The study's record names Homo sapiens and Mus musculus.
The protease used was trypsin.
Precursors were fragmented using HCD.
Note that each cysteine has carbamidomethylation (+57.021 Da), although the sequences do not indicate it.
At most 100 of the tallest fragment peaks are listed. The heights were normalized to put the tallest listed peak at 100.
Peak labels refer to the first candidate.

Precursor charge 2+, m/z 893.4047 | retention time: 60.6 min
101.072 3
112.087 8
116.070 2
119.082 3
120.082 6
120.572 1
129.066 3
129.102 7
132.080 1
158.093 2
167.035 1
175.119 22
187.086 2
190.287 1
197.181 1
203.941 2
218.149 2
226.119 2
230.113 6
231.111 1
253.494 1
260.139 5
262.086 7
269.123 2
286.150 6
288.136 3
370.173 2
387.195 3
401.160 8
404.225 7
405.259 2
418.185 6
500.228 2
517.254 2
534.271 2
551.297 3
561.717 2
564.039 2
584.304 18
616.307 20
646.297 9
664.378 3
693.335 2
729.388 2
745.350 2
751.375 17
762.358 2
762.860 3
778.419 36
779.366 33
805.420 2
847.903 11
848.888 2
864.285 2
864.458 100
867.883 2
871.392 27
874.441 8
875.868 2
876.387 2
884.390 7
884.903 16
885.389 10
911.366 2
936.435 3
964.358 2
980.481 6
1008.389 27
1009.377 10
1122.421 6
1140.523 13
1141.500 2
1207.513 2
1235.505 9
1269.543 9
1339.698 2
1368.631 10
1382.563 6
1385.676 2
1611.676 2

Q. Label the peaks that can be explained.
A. 175.119 -> y1, 404.225 -> y3, 551.297 -> y4, 664.378 -> y5, 778.419 -> y6, 980.481 -> y8, 1140.523 -> y9, 1269.543 -> y10, 1368.631 -> y11, 762.860 -> y12²⁺, 262.086 -> b2, 418.185 -> b3, 517.254 -> b4, 646.297 -> b5, 1008.389 -> b8, 1122.421 -> b9, 561.717 -> b9²⁺, 1235.505 -> b10, 1382.563 -> b11, 1611.676 -> b13, 158.093 -> y1-NH3, 286.150 -> y2-NH3, 387.195 -> y3-NH3, 534.271 -> y4-NH3, 401.160 -> b3-NH3, 500.228 -> b4-NH3, 1207.513 -> a10, 884.390 -> prec-H2O²⁺, 884.903 -> prec-NH3²⁺, 230.113 -> int. TQ, 101.072 -> immonium Q, 112.087 -> immonium R-NH3, 120.082 -> immonium F

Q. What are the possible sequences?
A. TCRVECSDNLFTQR
Confidence in the match: 0.99

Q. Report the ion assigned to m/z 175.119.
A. The peak at m/z 175.119 is assigned to y1, which represents the last residue (R), charge 1+.